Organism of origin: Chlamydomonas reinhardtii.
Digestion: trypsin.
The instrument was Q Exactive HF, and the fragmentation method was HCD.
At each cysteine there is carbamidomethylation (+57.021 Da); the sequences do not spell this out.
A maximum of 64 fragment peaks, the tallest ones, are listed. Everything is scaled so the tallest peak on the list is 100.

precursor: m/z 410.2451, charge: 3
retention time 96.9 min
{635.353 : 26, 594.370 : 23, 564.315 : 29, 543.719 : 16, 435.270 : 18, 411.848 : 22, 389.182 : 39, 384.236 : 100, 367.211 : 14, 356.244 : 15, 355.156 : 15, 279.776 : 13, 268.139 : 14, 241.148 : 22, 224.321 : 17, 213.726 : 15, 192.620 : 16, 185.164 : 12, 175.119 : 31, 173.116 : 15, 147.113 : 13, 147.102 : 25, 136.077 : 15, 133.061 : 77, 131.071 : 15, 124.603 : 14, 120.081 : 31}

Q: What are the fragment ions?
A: 175.119 is y(1), 435.270 is y(3), 564.315 is y(4), 635.353 is y(5), 384.236 is b(3), 192.620 is b(3)^2, 241.148 is b(4)^2, 594.370 is b(5), 268.139 is b(2)-17, 367.211 is b(3)-17, 356.244 is a(3), 120.081 is immonium F

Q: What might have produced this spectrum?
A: QRVPLAEFLR (confidence 99%)